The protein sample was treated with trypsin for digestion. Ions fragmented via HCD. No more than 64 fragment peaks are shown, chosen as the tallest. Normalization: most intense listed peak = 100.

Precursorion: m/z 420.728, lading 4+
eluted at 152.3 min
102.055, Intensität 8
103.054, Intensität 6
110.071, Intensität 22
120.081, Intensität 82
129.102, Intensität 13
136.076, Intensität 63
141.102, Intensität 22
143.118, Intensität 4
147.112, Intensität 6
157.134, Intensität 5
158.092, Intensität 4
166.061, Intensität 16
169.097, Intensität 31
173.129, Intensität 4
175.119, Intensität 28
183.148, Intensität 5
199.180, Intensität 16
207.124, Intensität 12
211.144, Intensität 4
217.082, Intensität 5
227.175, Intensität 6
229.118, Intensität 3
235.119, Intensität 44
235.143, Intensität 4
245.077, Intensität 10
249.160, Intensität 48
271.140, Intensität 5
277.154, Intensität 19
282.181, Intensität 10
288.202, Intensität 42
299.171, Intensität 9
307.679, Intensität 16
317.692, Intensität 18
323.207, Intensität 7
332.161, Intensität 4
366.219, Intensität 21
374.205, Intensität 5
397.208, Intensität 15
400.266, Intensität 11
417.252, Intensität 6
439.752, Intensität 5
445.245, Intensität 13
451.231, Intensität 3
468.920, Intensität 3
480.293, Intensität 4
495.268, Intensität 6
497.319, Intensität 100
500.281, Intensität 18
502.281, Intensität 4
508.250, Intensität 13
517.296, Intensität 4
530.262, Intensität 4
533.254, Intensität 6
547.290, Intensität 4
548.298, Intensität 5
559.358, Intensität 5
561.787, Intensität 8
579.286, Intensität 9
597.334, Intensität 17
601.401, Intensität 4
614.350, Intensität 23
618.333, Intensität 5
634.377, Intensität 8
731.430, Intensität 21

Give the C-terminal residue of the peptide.
R = arginine.

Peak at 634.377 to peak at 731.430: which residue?
The residue matching the gap of 97.053 is proline (P), residue mass 97.053.

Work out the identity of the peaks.
- 175.12: y1+ +R
- 400.27: y3+ +PK
- 497.32: y4+ +P
- 249.16: y4++
- 634.38: y5+ +H
- 317.69: y5++
- 731.43: y6+ +P
- 366.22: y6++
- 439.75: y7++ +F
- 561.79: y9++ +DE
- 618.33: y10++ +L
- 277.15: b2+ +YL
- 374.21: b3+ +P
- 445.25: b4+ +A
- 158.09: y1-NH3+
- 480.29: y4-NH3+
- 495.27: y8-H2O++
- 417.25: a4+
- 141.10: int. PA-CO
- 169.10: int. PA
- 183.15: int. LP-CO
- 207.12: int. PH-CO
- 211.14: int. LP
- 217.08: int. DE-CO
- 229.12: int. LD
- 235.12: int. PH
- 245.08: int. DE
- 282.18: int. LPA
- 323.21: int. PPK
- 397.21: int. PALD
- 102.06: imm. E
- 110.07: imm. H
- 120.08: imm. F
- 136.08: imm. Y

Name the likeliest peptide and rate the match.
  YLPALDEFPHPPKR: 0.99

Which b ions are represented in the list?
b2, b3 and b4.

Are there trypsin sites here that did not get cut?
1 altogether: after K13.

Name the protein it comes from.
Gem-associated protein 4 (GEMIN4, P57678), residues 189 to 202.